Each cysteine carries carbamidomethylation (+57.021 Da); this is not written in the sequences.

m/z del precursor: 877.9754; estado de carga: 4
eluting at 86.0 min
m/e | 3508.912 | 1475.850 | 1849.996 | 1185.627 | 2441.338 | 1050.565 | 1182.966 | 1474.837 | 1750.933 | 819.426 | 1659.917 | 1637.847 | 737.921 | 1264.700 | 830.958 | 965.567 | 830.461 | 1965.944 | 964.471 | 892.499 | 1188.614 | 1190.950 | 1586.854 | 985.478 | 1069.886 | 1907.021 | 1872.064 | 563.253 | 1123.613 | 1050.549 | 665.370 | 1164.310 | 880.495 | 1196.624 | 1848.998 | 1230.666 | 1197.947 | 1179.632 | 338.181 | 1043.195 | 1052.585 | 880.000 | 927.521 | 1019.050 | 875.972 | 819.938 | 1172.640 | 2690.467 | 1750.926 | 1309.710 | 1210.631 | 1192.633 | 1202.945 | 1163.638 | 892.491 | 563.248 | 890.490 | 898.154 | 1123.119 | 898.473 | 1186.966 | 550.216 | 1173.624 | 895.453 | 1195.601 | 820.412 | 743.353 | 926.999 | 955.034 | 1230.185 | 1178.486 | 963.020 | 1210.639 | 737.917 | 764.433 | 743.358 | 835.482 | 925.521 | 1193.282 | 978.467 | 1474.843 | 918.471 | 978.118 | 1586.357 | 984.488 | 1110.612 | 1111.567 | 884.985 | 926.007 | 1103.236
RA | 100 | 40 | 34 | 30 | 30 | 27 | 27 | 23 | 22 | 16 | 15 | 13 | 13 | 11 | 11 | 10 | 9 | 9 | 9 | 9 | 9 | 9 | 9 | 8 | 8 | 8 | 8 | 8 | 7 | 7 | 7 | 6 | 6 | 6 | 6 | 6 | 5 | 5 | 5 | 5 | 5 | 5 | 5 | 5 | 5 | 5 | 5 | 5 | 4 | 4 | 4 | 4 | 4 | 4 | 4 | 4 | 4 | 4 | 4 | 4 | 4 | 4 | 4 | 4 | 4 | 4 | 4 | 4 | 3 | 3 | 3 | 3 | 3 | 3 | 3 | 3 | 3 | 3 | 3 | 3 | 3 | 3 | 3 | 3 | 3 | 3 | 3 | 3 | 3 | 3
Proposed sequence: AGIVGETDPLTGVAENIIVGQPITLGTGAVDLVYR (90%)
Mods: none
Elemental formula: C156H258N40O51
Theoretical neutral mass: 3507.8825 Da
Mass error: -2.8 ppm
Share of listed intensity explained: 50%
Bonds covered: 16 of 34
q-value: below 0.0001
From protein: DNA-directed RNA polymerase subunit Rpo1C (rpo1C, A0A1R4A8L7)
Location: 486-520
Protein's organism: Cuniculiplasma divulgatum
Order not fixed by the main ion series: A1-D8, P9-G12, A14-I17, P22-I23, G26-T27, D31-V33, Y34-R35
Peaks accounted for:
- y2, 338.181
- y5, 665.370
- y14^2+, 737.917
- b8, 743.358
- y6, 764.433
- y16^2+, 830.461
- y16^2+ isotope, 830.958
- y7, 835.482
- y17^2+, 880.000
- y17^2+ isotope, 880.495
- y8, 892.491
- y18-H2O^2+, 927.521
- y10, 1050.565
- b12, 1111.567
- y11, 1163.638
- b13-H2O, 1192.633
- b13, 1210.631
- y12, 1264.700
- y14, 1474.837
- y14 isotope, 1475.850
- b17, 1637.847
- y16, 1659.917
- b18, 1750.926
- b19, 1849.996
- y18, 1872.064
- b20, 1907.021
- b25-H2O, 2441.338
- p, 3508.912

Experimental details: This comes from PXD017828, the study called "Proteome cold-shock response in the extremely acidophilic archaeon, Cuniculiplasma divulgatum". This one is from Cuniculiplasma divulgatum. Proteins were subjected to digestion with trypsin.